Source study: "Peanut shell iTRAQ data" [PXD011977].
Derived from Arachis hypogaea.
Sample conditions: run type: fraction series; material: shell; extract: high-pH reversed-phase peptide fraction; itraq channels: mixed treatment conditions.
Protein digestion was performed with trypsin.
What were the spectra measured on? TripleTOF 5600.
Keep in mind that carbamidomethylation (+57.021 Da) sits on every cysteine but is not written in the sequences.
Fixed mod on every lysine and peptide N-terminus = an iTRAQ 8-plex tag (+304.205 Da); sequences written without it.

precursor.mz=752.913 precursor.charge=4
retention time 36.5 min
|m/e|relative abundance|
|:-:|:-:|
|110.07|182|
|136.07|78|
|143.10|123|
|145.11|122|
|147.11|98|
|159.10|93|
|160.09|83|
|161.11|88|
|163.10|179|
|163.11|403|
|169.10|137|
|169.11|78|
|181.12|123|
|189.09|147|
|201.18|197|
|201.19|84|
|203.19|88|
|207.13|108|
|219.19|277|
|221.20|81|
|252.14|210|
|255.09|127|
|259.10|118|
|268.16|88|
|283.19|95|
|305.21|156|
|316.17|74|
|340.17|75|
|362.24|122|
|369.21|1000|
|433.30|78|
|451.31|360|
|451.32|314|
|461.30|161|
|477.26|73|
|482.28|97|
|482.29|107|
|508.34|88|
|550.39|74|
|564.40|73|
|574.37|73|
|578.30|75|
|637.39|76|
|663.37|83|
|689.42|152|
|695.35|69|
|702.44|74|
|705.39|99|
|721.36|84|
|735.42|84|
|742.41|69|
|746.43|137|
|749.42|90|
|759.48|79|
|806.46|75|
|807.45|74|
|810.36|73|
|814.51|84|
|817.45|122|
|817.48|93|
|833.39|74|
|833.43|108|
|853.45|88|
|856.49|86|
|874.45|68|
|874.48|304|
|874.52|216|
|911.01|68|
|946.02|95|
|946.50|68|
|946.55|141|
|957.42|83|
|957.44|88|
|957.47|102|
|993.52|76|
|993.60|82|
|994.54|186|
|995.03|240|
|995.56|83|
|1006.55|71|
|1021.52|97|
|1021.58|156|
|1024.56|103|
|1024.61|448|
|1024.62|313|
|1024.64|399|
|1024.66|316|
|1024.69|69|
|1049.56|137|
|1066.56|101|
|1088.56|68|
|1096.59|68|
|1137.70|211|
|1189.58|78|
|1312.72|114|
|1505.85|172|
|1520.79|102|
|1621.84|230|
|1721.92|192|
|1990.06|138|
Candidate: GVLDGAGFPAVVTAHFVPVEGQQRPR, probability 90%
Chemical formula: C129[13C]7H214N39[15N]O37
Monoisotopic mass: 3007.6299 Da
Intensity explained: 18%
Cleavages seen: 12 of 25
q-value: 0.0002
Precursor neutral mass: 3007.623 Da
Order not shown by the fragments: L3-D4, A10-V12, A14-H15, F16-V17, P18-R26
Interpreted peaks: 110.07 is imm H, 362.24 is b1, 461.30 is b2, 663.37 is y18+++, 689.42 is b4, 746.43 is b5, 817.48 is b6, 856.49 is b7-H2O, 874.48 is b7, 946.02 is y17++, 994.54 is y18++, 1021.58 is b8, 1049.56 is y9-NH3, 1066.56 is y9, 1096.59 is y20++, 1312.72 is y11, 1520.79 is y13, 1621.84 is y14